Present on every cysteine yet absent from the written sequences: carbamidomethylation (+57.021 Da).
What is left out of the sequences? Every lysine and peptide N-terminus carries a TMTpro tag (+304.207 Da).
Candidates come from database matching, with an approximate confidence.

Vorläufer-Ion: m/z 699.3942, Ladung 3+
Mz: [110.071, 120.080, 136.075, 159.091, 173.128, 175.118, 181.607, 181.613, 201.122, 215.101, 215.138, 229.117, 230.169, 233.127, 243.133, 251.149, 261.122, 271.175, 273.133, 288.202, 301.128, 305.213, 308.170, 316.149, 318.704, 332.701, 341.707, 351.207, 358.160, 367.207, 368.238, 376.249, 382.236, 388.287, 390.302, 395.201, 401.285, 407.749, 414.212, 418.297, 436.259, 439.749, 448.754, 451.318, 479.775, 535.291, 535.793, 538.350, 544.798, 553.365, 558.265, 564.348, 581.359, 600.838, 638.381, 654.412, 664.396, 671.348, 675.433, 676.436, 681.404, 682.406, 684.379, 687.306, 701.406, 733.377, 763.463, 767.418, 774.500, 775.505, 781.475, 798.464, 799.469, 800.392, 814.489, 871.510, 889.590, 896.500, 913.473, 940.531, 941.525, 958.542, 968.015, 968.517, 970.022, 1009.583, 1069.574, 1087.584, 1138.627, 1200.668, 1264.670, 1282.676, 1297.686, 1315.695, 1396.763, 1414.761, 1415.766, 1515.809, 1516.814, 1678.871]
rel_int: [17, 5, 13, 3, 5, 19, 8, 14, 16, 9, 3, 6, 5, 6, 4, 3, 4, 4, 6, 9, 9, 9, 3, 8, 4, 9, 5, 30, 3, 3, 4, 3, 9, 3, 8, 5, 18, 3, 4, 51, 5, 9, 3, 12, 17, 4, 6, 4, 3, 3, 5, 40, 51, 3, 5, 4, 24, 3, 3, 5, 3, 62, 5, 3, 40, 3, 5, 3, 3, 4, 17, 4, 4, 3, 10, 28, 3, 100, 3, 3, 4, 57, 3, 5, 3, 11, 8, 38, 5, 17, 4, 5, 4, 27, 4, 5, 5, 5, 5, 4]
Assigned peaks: y1 +R at 175.118, y2 +L at 288.202, y3 +L at 401.285, y4 +Y at 564.348, y5 +H at 701.406, y5^2 at 351.207, y6 +L at 814.489, y6^2 at 407.749, y7 +G at 871.510, y7^2 at 436.259, y8 +S at 958.542, y8^2 at 479.775, y9 +E at 1087.584, y10 +L at 1200.668, y10^2 at 600.838, y11 +D at 1315.695, y12 +V at 1414.761, y13 +T at 1515.809, y14 +Y at 1678.871, b1 +L at 418.297, b2 +Y at 581.359, b3 +T at 682.406, b4 +V at 781.475, b5 +D at 896.500, b6 +L at 1009.583, b7 +E at 1138.627, b9 +SG at 1282.676, y2-NH3 at 271.175, y5-NH3 at 684.379, y8-H2O at 940.531, y8-NH3 at 941.525, y9-H2O at 1069.574, y9-H2O^2 at 535.291, y11-H2O at 1297.686, y12-H2O at 1396.763, b3-H2O at 664.396, b4-H2O at 763.463, b9-H2O at 1264.670, a1 at 390.302, a2 at 553.365, a3 at 654.412, internal TV-CO at 173.128, internal TV at 201.122, internal VD at 215.101, internal LE-CO at 215.138, internal DL at 229.117, internal LE at 243.133, internal LH at 251.149, internal HY-CO at 273.133, internal HY at 301.128, internal GLH at 308.170, internal TVD at 316.149, internal DLE at 358.160, internal SGLH at 395.201, internal LHY at 414.212, Imm-H at 110.071, Imm-Y at 136.075, intact tag at 305.213, y12 iso1 at 1415.766, y13 iso1 at 1516.814
Proposed sequence: LYTVDLESGLHYLLR
ID confidence: 0.99
Also possible: none close
Modified residues: only the fixed ones
Chemical formula: C91[13C]7H155N21[15N]2O27
Theoretical neutral mass: 2095.1638 Da
Error: -1.5 ppm
Cleavages seen: 14 of 14
Protein: Sulfhydryl oxidase 2 (QSOX2, Q6ZRP7)
Position in protein: 322-336
Protein's organism: Homo sapiens
Precursor neutral mass: 2095.161 Da
Residues whose order the peaks leave open: none

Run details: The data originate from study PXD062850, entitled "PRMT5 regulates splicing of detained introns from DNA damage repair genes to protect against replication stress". Species: Homo sapiens. Experimental condition: material: Merkel cell carcinoma cells. The digesting enzyme was trypsin. Precursors were fragmented using HCD; instrument: Orbitrap Eclipse.